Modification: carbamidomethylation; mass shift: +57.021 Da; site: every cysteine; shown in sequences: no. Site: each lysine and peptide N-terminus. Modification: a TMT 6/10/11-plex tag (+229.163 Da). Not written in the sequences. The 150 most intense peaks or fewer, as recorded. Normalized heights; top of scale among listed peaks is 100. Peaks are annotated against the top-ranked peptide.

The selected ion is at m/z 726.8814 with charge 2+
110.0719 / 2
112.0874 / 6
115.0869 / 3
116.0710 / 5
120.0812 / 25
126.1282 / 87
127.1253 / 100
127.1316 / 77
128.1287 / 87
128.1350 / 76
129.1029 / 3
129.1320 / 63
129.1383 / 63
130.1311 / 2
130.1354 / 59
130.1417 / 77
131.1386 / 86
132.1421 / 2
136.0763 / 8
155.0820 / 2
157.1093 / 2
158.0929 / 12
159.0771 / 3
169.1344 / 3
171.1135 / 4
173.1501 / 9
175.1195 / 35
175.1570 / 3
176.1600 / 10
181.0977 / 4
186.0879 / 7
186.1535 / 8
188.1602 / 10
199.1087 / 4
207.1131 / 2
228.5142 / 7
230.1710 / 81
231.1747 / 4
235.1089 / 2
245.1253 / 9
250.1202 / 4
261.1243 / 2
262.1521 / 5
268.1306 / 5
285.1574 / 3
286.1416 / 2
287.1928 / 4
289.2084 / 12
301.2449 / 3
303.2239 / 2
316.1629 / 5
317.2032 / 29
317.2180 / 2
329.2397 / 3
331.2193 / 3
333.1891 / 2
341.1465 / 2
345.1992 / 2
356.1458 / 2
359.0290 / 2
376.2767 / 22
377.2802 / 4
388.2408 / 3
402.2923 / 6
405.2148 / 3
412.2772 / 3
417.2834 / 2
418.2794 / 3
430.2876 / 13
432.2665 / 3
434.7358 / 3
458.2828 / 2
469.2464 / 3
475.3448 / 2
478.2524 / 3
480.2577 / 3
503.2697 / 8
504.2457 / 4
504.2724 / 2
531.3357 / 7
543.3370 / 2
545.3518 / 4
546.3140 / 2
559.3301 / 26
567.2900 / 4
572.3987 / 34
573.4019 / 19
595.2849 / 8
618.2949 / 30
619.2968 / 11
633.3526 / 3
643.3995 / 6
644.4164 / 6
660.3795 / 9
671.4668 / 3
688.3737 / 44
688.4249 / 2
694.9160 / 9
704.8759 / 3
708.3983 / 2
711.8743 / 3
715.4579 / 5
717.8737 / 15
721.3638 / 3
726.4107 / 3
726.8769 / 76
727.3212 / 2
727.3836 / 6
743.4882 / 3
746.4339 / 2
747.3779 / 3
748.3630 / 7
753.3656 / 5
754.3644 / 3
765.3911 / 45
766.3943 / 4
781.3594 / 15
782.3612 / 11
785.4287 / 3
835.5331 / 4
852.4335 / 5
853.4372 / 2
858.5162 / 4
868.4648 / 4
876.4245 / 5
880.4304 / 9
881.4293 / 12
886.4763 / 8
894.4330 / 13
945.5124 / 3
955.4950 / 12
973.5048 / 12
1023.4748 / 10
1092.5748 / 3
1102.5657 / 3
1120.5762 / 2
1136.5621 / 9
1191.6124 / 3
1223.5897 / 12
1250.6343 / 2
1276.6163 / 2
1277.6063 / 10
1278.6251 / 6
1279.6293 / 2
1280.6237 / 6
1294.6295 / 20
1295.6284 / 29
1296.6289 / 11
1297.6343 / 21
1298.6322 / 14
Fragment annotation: [(175.1195, "y1 +R"), (262.1521, "y2 +S"), (333.1891, "y3 +A"), (480.2577, "y4 +F"), (567.2900, "y5 +S"), (765.3911, "y7 +PT"), (894.4330, "y8 +E"), (1023.4748, "y9 +E"), (1136.5621, "y10 +L"), (317.2032, "b1 +S"), (430.2876, "b2 +L"), (559.3301, "b3 +E"), (688.3737, "b4 +E"), (785.4287, "b5 +P"), (886.4763, "b6 +T"), (973.5048, "b7 +S"), (1120.5762, "b8 +F"), (1191.6124, "b9 +A"), (157.1093, "y1-H2O"), (158.0929, "y1-NH3"), (245.1253, "y2-NH3"), (316.1629, "y3-NH3"), (747.3779, "y7-H2O"), (748.3630, "y7-NH3"), (876.4245, "y8-H2O"), (412.2772, "b2-H2O"), (868.4648, "b6-H2O"), (955.4950, "b7-H2O"), (1102.5657, "b8-H2O"), (289.2084, "a1"), (402.2923, "a2"), (531.3357, "a3"), (660.3795, "a4"), (945.5124, "a7"), (1092.5748, "a8"), (717.8737, "parent-H2O++"), (159.0771, "int(AS)"), (171.1135, "int(PT-CO)"), (181.0977, "int(PT-H2O)"), (199.1087, "int(PT)"), (207.1131, "int(SF-CO)"), (235.1089, "int(SF)"), (268.1306, "int(PTS-H2O)"), (286.1416, "int(PTS)"), (356.1458, "int(EEP)"), (504.2457, "int(PTSFA)"), (112.0874, "imm(R-NH3)"), (120.0812, "imm(F)"), (230.1710, "tag ion"), (126.1282, "tag reporter"), (127.1253, "tag reporter"), (127.1316, "tag reporter"), (128.1287, "tag reporter"), (128.1350, "tag reporter"), (129.1320, "tag reporter"), (129.1383, "tag reporter"), (130.1311, "tag reporter"), (130.1354, "tag reporter"), (130.1417, "tag reporter"), (131.1386, "tag reporter"), (132.1421, "tag reporter isotope"), (231.1747, "tag ion isotope"), (766.3943, "y7 isotope")]
Rank 1: SLEEPTSFASR
Match probability: 0.99
Other contenders: -
Mods: only the fixed ones | Molecular formula: C60[13C]4H102N15[15N]O22 | Calculated mass: 1451.7459 Da | Bond coverage: 10 of 10 | Neutral mass: 1451.748 Da

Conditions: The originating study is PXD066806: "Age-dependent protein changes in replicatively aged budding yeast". Sample species: Saccharomyces cerevisiae. Enzyme: trypsin. Tandem mass spectra were obtained on Q Exactive.